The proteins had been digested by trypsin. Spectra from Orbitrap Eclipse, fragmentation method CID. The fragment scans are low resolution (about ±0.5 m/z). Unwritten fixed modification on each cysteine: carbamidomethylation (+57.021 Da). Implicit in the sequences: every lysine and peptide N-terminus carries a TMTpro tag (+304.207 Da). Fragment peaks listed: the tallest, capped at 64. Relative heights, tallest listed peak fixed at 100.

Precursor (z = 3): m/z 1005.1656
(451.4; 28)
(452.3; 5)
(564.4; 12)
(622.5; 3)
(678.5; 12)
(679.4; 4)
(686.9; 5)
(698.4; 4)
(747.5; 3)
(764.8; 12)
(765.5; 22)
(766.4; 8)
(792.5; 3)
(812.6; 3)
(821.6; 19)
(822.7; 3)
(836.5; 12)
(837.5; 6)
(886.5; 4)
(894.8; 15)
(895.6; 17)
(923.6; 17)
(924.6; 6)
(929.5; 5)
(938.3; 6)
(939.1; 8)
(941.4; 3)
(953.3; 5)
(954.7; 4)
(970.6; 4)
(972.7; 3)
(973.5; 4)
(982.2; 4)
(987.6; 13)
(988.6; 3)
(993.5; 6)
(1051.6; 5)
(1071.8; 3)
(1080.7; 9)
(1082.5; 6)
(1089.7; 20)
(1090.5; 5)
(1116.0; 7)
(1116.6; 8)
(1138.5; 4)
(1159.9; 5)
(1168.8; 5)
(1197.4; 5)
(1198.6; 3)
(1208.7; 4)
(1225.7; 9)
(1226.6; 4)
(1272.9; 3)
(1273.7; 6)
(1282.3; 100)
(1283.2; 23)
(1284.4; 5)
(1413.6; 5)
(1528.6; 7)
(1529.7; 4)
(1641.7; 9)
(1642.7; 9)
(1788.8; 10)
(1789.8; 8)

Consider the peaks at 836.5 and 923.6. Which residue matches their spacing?
Peak-to-peak difference 87.1; matches serine (S), residue mass 87.0.

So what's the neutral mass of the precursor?
Neutral mass = 3 × (m/z − 1.00728) = 3012.475 Da.

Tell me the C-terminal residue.
Lysine (K).

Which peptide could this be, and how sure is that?
GLFSDEEDSEDLFSSQSASNLK (confident, 99%)

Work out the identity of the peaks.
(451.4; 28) y1
(452.3; 5) y1+i
(564.4; 12) y2
(622.5; 3) b3
(678.5; 12) y3
(679.4; 4) y3+i
(686.9; 5) y10(2+)
(698.4; 4) unknown
(747.5; 3) y4-H2O
(764.8; 12) b11(2+)
(765.5; 22) y4
(766.4; 8) y4+i
(792.5; 3) unknown
(812.6; 3) unknown
(821.6; 19) b12(2+)
(822.7; 3) unknown
(836.5; 12) y5
(837.5; 6) y5+i
(886.5; 4) unknown
(894.8; 15) b13(2+)
(895.6; 17) unknown
(923.6; 17) y6
(924.6; 6) y6+i
(929.5; 5) b14-H2O(2+)
(938.3; 6) unknown
(939.1; 8) unknown
(941.4; 3) unknown
(953.3; 5) unknown
(954.7; 4) unknown
(970.6; 4) unknown
(972.7; 3) unknown
(973.5; 4) unknown
(982.2; 4) b15(2+)
(987.6; 13) unknown
(988.6; 3) unknown
(993.5; 6) unknown
(1051.6; 5) y7
(1071.8; 3) unknown
(1080.7; 9) b17-H2O(2+)
(1082.5; 6) b7
(1089.7; 20) b17(2+)
(1090.5; 5) unknown
(1116.0; 7) b18-H2O(2+)
(1116.6; 8) unknown
(1138.5; 4) y8
(1159.9; 5) unknown
(1168.8; 5) b19(2+)
(1197.4; 5) unknown
(1198.6; 3) unknown
(1208.7; 4) y9-NH3
(1225.7; 9) y9
(1226.6; 4) y9+i
(1272.9; 3) unknown
(1273.7; 6) unknown
(1282.3; 100) b21(2+)
(1283.2; 23) unknown
(1284.4; 5) unknown
(1413.6; 5) b10
(1528.6; 7) b11
(1529.7; 4) b11+i
(1641.7; 9) b12
(1642.7; 9) b12+i
(1788.8; 10) b13
(1789.8; 8) b13+i

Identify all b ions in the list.
b3, b7, b10, b11, b12, b13, b15, b17, b19 and b21.

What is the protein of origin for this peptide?
WASH complex subunit 2C (WASHC2C, Q9Y4E1), residues 536 to 557.

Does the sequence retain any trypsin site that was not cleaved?
Count: 0.

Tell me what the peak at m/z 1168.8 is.
m/z 1168.8 is b19(2+): the first 19 residues (GLFSDEEDSEDLFSSQSAS), charge 2+.